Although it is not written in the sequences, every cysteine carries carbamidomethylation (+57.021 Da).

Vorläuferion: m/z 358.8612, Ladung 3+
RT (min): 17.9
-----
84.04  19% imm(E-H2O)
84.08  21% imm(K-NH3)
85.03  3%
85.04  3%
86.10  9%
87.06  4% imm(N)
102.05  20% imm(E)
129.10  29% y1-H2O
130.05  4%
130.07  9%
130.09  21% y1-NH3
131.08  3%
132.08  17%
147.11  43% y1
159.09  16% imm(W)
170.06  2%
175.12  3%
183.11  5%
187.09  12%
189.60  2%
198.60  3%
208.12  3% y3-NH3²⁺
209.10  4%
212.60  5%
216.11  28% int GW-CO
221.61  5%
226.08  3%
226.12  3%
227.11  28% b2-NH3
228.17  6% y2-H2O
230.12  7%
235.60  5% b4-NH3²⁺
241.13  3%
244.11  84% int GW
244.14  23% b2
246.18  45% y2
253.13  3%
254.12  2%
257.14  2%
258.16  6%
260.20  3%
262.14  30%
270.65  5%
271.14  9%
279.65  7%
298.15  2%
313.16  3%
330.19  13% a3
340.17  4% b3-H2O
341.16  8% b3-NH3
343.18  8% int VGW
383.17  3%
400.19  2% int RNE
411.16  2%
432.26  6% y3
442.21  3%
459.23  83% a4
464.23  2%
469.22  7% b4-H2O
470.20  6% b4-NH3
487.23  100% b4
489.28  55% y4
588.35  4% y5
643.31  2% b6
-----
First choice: SRNEVGWVK [99%]
Formula: C47H75N15O14
Calculated monoisotopic mass: 1073.5618 Da
Explained intensity: 79%
Cleavages seen: 6 of 8
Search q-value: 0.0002

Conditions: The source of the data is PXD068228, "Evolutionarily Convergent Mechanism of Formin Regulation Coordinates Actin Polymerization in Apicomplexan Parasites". The sample is from Toxoplasma gondii ME49. Conditions of this sample: strain: ME49; extract: in-gel tryptic digest. Digest: trypsin. Data were collected on Orbitrap Eclipse.